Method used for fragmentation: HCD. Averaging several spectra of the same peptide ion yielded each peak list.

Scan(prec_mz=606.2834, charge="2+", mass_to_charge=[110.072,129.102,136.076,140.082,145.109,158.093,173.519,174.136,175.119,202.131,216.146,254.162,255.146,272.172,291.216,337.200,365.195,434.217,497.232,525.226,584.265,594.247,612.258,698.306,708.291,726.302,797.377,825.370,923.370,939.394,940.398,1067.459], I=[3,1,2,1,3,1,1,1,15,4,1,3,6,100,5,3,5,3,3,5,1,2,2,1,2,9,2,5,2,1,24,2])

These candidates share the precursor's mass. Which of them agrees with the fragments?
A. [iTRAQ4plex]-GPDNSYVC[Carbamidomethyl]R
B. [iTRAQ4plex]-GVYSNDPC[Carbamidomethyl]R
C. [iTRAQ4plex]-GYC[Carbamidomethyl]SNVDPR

Choose C, [iTRAQ4plex]-GYC[Carbamidomethyl]SNVDPR.

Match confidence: 99%
Ions assigned:
mz,ion
175.119,y1
272.172,y2
202.131,b1
365.195,b2
525.226,b3
612.258,b4
726.302,b5
825.370,b6
940.398,b7
158.093,y1-NH3
254.162,y2-H2O
255.146,y2-NH3
594.247,b4-H2O
708.291,b5-H2O
923.370,b7-NH3
174.136,a1
337.200,a2
497.232,a3
584.265,a4
698.306,a5
797.377,a6
136.076,Imm-Y
145.109,whole tag